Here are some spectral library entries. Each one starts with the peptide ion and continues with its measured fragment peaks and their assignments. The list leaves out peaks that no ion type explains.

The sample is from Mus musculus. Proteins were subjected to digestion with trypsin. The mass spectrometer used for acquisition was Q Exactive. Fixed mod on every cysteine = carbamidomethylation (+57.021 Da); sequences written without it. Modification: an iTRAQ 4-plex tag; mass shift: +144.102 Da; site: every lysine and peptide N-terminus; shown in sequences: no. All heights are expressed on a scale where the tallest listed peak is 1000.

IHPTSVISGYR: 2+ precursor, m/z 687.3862
1116.572[203](y10) 1099.551[18](y10-NH3) 1098.563[19](y10-H2O) 979.521[1000](y9)
962.500[59](y9-NH3) 961.511[86](y9-H2O) 882.469[138](y8) 864.458[61](y8-H2O)
781.421[96](y7) 763.411[32](y7-H2O) 694.389[35](y6) 595.320[49](y5)
578.294[22](y5-NH3) 558.794[17](y10^2) 549.789[41](y10-H2O^2) 498.292[27](internal PTSVI)
482.235[51](y4) 465.208[47](y4-NH3) 395.252[50](b2) 395.205[26](y3)
385.208[87](internal PTSV) 378.177[24](y3-NH3) 367.257[50](a2) 357.213[37](internal VISG)
321.155[23](y2-NH3) 286.139[34](internal PTS) 268.129[55](internal PTS-H2O) 258.193[121](b1)
230.198[66](a1) 175.119[200](y1) 158.092[48](y1-NH3) 145.108[318](cleaved tag)
136.076[42](Imm-Y) 112.087[21](Imm-R-NH3) 110.071[237](Imm-H)
Confidence in the match: confident, 99%

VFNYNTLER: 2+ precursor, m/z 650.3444
1056.511[1000](y8) 1039.491[83](y8-NH3) 1038.502[38](y8-H2O) 909.442[335](y7)
892.415[90](y7-NH3) 883.439[43](b6) 866.425[28](b6-NH3) 865.436[56](b6-H2O)
795.400[215](y6) 782.396[89](b5) 668.354[121](b4) 641.835[59](precursor-NH3^2)
640.360[67](a4) 632.341[186](y5) 615.307[63](y5-NH3) 518.294[74](y4)
505.289[210](b3) 501.267[28](y4-NH3) 493.206[29](internal NYNT) 477.293[50](a3)
417.245[57](y3) 400.219[57](y3-NH3) 391.247[49](b2) 379.161[35](internal YNT)
304.161[60](y2) 287.135[74](y2-NH3) 244.177[211](b1) 216.182[219](a1)
175.119[582](y1) 158.092[82](y1-NH3) 145.109[717](cleaved tag) 136.076[159](Imm-Y)
120.081[81](Imm-F) 112.087[34](Imm-R-NH3)
Confidence in the match: confident, 99%

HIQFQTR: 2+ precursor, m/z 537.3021
792.437[1000](y6) 775.414[40](y6-NH3) 679.352[500](y5) 670.383[66](b4)
662.328[128](y5-NH3) 661.345[59](y5-H2O) 551.294[241](y4) 534.268[67](y4-NH3)
523.312[125](b3) 404.226[71](y3) 404.192[90](internal QFQ) 395.252[103](b2)
387.199[52](y3-NH3) 282.168[249](b1) 276.166[70](y2) 259.140[137](y2-NH3)
254.173[68](a1) 175.119[970](y1) 158.092[177](y1-NH3) 145.108[451](cleaved tag)
120.081[59](Imm-F) 112.087[65](Imm-R-NH3) 110.071[218](Imm-H) 101.071[58](Imm-Q)
Confidence in the match: confident, 99%

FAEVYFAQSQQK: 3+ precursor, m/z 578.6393
980.529[15](y7) 972.497[21](b7) 901.460[88](b6) 873.464[34](a6)
833.462[69](y6) 816.437[22](y6-NH3) 815.449[11](y6-H2O) 762.424[73](y5)
754.390[545](b5) 745.398[133](y5-NH3) 744.413[37](y5-H2O) 736.379[12](b5-H2O)
726.396[99](a5) 634.365[369](y4) 617.339[44](y4-NH3) 616.356[29](y4-H2O)
591.327[1000](b4) 573.316[25](b4-H2O) 563.332[117](a4) 547.334[65](y3)
530.306[216](y3-NH3) 529.323[60](y3-H2O) 492.258[803](b3) 464.263[90](a3)
419.274[191](y2) 402.247[257](y2-NH3) 401.264[105](y2-H2O) 372.710[58](y5-H2O^2)
363.215[62](b2) 347.171[16](internal FAQ) 344.157[16](internal QSQ) 326.146[17](internal QSQ-H2O)
311.139[18](internal YF) 292.178[92](b1) 291.215[377](y1) 287.135[15](internal AQS)
283.144[28](internal YF-CO) 269.125[15](internal AQS-H2O) 264.183[20](a1) 219.113[41](internal FA)
216.098[62](internal QS) 200.103[60](internal AQ) 198.088[42](internal QS-H2O) 191.118[51](internal FA-CO)
145.108[102](cleaved tag) 136.076[343](Imm-Y) 120.081[678](Imm-F) 101.071[66](Imm-Q)
Confidence in the match: confident, 99%